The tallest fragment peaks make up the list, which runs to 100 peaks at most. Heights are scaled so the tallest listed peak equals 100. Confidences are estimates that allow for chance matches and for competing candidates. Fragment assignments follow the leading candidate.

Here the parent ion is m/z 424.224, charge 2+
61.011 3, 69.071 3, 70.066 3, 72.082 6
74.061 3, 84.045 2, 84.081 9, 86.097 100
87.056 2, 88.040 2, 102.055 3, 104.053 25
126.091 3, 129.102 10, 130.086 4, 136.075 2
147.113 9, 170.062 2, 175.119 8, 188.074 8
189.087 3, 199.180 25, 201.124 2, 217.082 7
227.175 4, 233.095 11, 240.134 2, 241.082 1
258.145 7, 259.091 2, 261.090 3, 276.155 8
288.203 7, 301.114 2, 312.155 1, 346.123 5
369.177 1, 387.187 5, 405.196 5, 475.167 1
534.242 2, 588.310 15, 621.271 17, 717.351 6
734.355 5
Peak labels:
imm E-18 84.05
imm K-17 84.08
imm L/I 86.10
imm E 102.06
y1-18 129.10
y1-17 130.09
y1 147.11
int. SE-28 189.09
a2 199.18
int. LS 201.12
int. SE 217.08
b2 227.18
int. EE-18 241.08
y2-18 258.15
int. EE 259.09
y2 276.16
int. SEE 346.12
y3-18 387.19
y3 405.20
int. SEEE 475.17
y4 534.24
y5 621.27
y6 734.36
Potential peptides:
#1 ILSEEEK | 99%
Calculated mass: 846.4335 Da
Intensity explained: 67%
Neutral mass: 846.433 Da
Order taken from the database: none

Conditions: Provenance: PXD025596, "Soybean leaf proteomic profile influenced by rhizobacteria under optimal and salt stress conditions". Organism of origin: Glycine max. Recorded for this sample: material: leaf; setting: growth chamber, vermiculite; time: 28 days after planting. Digestion protease: trypsin. Spectra were acquired on Q Exactive HF.